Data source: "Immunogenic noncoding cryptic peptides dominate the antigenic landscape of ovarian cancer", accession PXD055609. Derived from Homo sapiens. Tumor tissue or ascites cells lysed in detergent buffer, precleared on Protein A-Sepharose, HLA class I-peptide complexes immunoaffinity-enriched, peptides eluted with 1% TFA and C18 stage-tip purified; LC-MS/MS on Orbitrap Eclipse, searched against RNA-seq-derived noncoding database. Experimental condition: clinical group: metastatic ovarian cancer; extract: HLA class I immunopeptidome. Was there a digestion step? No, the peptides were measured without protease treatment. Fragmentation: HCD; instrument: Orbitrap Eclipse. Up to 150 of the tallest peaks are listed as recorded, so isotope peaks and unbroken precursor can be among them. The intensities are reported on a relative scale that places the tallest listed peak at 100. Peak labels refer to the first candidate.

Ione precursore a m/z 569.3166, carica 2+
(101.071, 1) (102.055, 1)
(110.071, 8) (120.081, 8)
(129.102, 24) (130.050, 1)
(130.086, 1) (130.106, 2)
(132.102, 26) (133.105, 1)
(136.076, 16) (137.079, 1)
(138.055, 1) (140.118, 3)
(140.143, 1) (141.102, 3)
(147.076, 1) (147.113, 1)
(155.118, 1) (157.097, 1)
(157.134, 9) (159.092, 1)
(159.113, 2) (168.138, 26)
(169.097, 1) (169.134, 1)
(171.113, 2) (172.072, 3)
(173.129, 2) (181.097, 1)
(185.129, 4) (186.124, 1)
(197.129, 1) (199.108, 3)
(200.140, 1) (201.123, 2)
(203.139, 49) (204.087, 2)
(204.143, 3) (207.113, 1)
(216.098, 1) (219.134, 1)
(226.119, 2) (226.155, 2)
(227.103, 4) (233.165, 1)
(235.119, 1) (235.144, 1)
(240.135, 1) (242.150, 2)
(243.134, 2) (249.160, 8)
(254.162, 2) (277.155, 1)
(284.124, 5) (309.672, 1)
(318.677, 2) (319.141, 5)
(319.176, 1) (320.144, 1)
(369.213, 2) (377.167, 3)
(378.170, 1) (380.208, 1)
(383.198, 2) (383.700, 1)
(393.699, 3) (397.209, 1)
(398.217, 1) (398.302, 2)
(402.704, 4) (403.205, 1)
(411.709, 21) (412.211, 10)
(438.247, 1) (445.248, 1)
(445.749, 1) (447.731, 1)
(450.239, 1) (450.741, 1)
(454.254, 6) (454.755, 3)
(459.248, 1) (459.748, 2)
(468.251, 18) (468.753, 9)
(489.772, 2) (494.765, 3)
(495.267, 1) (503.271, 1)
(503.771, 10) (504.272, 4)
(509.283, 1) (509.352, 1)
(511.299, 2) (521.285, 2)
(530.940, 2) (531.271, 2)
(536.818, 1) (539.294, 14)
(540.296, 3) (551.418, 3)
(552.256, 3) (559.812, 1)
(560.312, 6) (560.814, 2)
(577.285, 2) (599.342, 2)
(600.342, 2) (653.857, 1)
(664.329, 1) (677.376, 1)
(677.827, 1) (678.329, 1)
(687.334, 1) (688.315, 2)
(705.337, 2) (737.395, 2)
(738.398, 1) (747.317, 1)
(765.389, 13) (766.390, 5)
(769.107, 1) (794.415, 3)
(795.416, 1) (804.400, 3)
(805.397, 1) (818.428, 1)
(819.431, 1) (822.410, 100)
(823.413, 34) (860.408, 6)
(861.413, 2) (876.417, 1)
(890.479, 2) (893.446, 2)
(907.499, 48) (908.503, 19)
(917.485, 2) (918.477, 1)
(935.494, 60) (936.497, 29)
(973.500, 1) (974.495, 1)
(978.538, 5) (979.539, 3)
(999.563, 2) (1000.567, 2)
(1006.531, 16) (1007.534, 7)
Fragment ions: {"132.102": "y1 +L", "203.139": "y2 +A", "599.342": "y6", "254.162": "b2 +RP", "438.247": "b4 +PS", "539.294": "b5 +T", "318.677": "b6 2+ +P", "765.389": "b7 +E", "383.198": "b7 2+", "822.410": "b8 +G", "411.709": "b8 2+", "935.494": "b9 +I", "468.251": "b9 2+", "1006.531": "b10 +A", "503.771": "b10 2+", "185.129": "y2-H2O", "521.285": "b5-H2O", "309.672": "b6-H2O 2+", "804.400": "b8-H2O", "402.704": "b8-H2O 2+", "917.485": "b9-H2O", "459.248": "b9-H2O 2+", "494.765": "b10-H2O 2+", "511.299": "a5", "737.395": "a7", "794.415": "a8", "907.499": "a9", "978.538": "a10", "560.312": "prec-H2O 2+", "171.113": "int(GI)", "181.097": "int(TP-H2O)", "199.108": "int(TP)", "227.103": "int(PE)", "242.150": "int(GIA)", "284.124": "int(PEG)", "397.209": "int(PEGI)", "102.055": "immonium E", "133.105": "y1 iso1", "204.143": "y2 iso1", "319.176": "b6 2+ iso1", "383.700": "b7 2+ iso1", "403.205": "b8-H2O 2+ iso1", "412.211": "b8 2+ iso1", "459.748": "b9-H2O 2+ iso1", "468.753": "b9 2+ iso1", "495.267": "b10-H2O 2+ iso1", "504.272": "b10 2+ iso1", "540.296": "b5 iso1", "560.814": "prec-H2O 2+ iso1", "738.398": "a7 iso1", "766.390": "b7 iso1", "795.416": "a8 iso1", "805.397": "b8-H2O iso1", "823.413": "b8 iso1", "908.503": "a9 iso1", "936.497": "b9 iso1", "979.539": "a10 iso1", "1007.534": "b10 iso1"}
Ranking:
1. RPPSTPEGIAL - 99%
Modified residues: none; Molecular formula: C50H84N14O16; Precursor error: -0.3 ppm; Matched intensity: 71%; Cleavages seen: 8 of 10; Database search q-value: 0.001; From protein: Signal peptide peptidase (HM13, Q8TCT9); Measured neutral mass: 1136.619 Da; Order not fixed by the main ion series: R1-P2, P3-S4